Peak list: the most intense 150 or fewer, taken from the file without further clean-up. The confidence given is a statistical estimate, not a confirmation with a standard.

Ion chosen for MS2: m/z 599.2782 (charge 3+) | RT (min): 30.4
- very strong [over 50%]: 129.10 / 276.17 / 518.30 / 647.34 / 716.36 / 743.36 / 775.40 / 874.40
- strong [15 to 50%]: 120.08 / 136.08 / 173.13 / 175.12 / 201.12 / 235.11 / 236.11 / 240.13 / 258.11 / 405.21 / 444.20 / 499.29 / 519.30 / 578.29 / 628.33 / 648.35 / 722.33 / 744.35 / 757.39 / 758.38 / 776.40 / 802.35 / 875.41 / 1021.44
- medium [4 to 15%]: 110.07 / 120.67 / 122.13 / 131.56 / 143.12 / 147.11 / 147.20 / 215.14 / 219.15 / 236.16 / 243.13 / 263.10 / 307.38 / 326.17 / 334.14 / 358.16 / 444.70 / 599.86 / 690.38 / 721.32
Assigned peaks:
* 120.08 = b(2)-H2O 2+
* 175.12 = y(1)
* 240.13 = b(2)-NH3
* 258.11 = int QE
* 276.17 = y(2)
* 405.21 = y(3)
* 499.29 = b(4)
* 518.30 = y(4)
* 628.33 = b(5)
* 647.34 = y(5)
* 743.36 = b(6)
* 757.39 = y(6)-H2O
* 775.40 = y(6)
* 776.40 = y(6) M+1
* 802.35 = b(13)-H2O 2+
* 874.40 = b(7)
* 1021.44 = b(8)
ID: KQELEDMM[Oxidation]QELETR
How sure: strong, 95%
Modified residues: oxidation on M8 | Chemical formula: C72H122N20O29S2 | Calculated monoisotopic mass: 1794.8128 Da | Explained intensity: 54% | Bond coverage: 10 of 13 | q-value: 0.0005 | Residues whose order the peaks leave open: K1-L4

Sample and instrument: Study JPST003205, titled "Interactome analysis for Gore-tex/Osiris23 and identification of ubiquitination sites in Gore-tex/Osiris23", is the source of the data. In terms of species, the sample is from Drosophila melanogaster. Conditions of this sample: strain: Schneider 2 (S2) cells; material: cultured cells; medium: Sf-900II serum-free medium. Peptides were generated by digestion with trypsin.